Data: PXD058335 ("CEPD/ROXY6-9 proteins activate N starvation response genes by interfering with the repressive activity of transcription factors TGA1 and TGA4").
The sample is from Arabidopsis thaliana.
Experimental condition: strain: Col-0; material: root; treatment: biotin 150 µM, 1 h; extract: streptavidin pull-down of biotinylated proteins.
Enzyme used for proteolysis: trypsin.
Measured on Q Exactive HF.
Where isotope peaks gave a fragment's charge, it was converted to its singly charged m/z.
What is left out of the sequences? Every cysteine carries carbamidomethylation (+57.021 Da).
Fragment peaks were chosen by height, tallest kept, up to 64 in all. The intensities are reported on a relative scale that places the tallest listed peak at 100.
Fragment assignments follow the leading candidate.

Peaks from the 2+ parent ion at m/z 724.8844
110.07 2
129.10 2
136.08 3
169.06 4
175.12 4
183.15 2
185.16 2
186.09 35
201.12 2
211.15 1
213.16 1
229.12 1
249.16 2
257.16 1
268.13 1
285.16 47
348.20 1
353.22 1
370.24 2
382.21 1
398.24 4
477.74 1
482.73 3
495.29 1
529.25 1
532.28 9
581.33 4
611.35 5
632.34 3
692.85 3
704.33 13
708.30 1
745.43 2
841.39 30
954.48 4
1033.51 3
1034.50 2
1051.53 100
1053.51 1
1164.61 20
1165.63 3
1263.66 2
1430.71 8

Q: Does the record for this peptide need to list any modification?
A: No, none.

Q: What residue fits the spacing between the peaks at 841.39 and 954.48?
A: Gap 113.09: leucine or isoleucine (L/I), residue mass 113.08.

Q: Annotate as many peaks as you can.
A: 1051.53 is y10+; 285.16 is b3+; 186.09 is b2+; 841.39 is y8+; 1164.61 is y11+; 704.33 is y7+; 532.28 is y5+; 398.24 is b4+; 954.48 is y9+; 175.12 is y1+; 169.06 is b2-NH3+; 1033.51 is y10-H2O+; 632.34 is y12++; 370.24 is a4+; 110.07 is Imm-H; 745.43 is b7+; 185.16 is int VL-CO; 1034.50 is y10-NH3+; 183.15 is int LP-CO; 477.74 is y9++; 495.29 is b5+; 348.20 is int PIH; 213.16 is int VL; 268.13 is b3-NH3+; 257.16 is a3+; 211.15 is int LP

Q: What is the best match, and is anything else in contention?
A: GQVLPIHGDGSNVR
Est. probability: 0.99

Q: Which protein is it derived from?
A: Trifunctional UDP-glucose 4,6-dehydratase/UDP-4-keto-6-deoxy-D-glucose 3,5-epimerase/UDP-4-keto-L-rhamnose-reductase RHM1 (RHM1, Q9SYM5), residues 210 to 223.

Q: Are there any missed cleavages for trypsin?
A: No missed cleavages.